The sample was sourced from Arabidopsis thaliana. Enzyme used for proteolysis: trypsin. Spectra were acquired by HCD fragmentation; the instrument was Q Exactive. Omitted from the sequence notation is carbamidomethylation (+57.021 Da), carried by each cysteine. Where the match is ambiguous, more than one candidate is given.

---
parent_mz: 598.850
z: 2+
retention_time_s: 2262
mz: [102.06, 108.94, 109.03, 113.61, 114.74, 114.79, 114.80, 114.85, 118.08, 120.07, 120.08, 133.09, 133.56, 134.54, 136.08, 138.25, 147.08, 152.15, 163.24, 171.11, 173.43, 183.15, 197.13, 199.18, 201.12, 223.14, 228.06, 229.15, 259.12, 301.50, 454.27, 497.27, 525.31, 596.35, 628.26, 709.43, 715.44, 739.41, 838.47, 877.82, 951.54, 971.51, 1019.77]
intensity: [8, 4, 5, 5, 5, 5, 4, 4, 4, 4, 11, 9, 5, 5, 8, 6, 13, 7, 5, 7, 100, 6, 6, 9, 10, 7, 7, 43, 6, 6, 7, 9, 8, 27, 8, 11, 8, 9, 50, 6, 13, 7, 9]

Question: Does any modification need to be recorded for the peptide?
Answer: None to report.

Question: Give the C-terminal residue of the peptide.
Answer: G (glycine).

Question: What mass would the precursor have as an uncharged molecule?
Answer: 1195.685 Da, found by subtracting 1.00728 from the m/z and multiplying the difference by 2.

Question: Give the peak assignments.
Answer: 147.08: y2 +AG; 197.13: b2 +VP; 454.27: b5 +SGL; 525.31: b6 +A; 596.35: b7 +A; 709.43: b8 +I; 838.47: b9 +E; 951.54: b10 +L; 497.27: int. PSGLAA; 102.06: Imm-E

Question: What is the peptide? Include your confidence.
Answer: VPSGLAAIELVAG
Estimated confidence: very high, 99%
Competing matches: none

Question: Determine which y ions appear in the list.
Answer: y2.

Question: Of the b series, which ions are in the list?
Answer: b2, b5, b6, b7, b8, b9 and b10.